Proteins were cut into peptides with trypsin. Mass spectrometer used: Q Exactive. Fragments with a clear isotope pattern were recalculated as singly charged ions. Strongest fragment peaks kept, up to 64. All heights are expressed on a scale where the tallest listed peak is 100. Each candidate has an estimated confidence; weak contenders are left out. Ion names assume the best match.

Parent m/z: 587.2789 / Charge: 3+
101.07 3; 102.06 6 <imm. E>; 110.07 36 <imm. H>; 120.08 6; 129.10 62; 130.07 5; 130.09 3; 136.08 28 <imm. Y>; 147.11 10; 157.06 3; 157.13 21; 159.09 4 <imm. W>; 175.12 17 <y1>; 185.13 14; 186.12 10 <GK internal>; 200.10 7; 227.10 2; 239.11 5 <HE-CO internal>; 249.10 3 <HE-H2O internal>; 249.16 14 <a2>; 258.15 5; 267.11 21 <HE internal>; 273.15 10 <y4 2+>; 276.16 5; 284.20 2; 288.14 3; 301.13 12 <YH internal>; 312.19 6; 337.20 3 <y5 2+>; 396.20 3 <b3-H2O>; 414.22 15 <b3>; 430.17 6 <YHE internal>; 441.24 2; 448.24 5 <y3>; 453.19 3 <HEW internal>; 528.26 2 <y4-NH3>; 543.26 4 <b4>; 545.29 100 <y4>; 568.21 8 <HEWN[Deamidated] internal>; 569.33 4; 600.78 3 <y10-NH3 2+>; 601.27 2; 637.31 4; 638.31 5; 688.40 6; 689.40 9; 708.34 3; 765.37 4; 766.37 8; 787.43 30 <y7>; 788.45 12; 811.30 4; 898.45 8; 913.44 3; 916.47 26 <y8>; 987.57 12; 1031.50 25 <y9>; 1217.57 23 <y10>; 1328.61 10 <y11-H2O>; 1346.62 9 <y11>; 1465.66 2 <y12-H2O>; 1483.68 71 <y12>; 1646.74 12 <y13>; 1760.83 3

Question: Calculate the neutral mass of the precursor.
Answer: Using (m/z − 1.00728) × 3, the mass is 1758.815 Da.

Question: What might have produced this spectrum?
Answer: IYHEWN[Deamidated]EGGKPC[Carbamidomethyl]LR
Confidence in the match: very high

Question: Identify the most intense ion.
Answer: The ion observed at m/z 545.29 is y4. It represents the last 4 residues (PCLR), charge 1+.

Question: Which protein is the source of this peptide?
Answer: Acetyl-CoA carboxylase, putative (Tb08.10K10.720, Q57YR7), residues 1323 to 1336.